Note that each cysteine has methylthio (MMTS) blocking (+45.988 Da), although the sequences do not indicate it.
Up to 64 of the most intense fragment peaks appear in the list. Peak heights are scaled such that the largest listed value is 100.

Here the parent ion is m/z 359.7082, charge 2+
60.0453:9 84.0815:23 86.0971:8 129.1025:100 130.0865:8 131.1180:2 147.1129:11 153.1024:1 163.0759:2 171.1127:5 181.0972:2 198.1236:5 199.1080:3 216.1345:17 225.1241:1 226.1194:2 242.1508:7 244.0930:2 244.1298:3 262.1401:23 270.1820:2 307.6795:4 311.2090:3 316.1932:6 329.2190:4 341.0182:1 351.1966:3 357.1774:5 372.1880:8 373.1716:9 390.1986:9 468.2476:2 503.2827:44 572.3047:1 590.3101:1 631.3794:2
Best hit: KSSPATK
Conf.: likely
Next best: none found
Measured neutral mass: 717.402 Da
Annotated peaks:
129.10  y1-H2O
503.28  y5
84.08  imm. K-NH3
216.13  b2
147.11  y1
60.05  imm. S
130.09  y1-NH3
357.18  int. SPAT
198.12  b2-H2O
199.11  b2-NH3
351.20  precursor-NH3++
572.30  b6
590.31  y6

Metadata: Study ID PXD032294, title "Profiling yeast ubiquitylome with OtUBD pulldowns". Sample: Saccharomyces cerevisiae. Sample details: material: whole cell lysate, affinity pulldown eluate; medium: YPD; time: mid-exponential phase. The proteins were cleaved with trypsin. Measured on Q Exactive.